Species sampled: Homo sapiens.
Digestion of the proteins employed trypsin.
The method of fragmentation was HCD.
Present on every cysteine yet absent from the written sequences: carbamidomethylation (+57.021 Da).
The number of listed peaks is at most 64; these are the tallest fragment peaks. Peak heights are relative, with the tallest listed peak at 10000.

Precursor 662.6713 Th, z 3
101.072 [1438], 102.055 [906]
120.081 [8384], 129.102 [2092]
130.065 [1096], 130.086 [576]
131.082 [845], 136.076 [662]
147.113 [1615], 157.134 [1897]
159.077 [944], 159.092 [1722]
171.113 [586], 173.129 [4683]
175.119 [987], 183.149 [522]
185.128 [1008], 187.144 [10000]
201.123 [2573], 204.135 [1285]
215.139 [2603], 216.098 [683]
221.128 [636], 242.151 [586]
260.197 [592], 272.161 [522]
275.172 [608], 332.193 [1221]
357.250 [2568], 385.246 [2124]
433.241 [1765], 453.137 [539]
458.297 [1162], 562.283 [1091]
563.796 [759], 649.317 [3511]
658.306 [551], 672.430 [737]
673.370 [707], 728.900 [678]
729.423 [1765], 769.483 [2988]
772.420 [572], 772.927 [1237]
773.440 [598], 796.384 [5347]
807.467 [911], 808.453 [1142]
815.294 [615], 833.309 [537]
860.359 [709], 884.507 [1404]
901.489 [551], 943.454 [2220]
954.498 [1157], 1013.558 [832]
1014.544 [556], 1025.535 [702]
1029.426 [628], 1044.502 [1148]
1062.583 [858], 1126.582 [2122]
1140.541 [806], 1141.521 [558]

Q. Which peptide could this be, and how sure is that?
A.
- ALSDDGVSDLEDPTLTPLK (99%)

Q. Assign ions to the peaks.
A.
y7 769.483
y3 357.250
y7²⁺ 385.246
y1-H2O 129.102
a2 157.134
y1 147.113
y8 884.507
y4 458.297
b2 185.128
immonium E 102.055
y9 1013.558
y6 672.430
b9 860.359
y2 260.197
y1-NH3 130.086
b7 658.306
b3 272.161

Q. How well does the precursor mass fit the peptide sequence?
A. Theoretical m/z 662.6686; mass error +4.0 ppm.

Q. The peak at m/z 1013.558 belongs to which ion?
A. The ion observed at m/z 1013.558 is y9. It represents the last 9 residues (EDPTLTPLK), charge 1+.

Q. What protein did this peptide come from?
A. Gasdermin-E (GSDME, O60443), residues 422 to 440.

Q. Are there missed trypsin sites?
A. Missed sites: 0.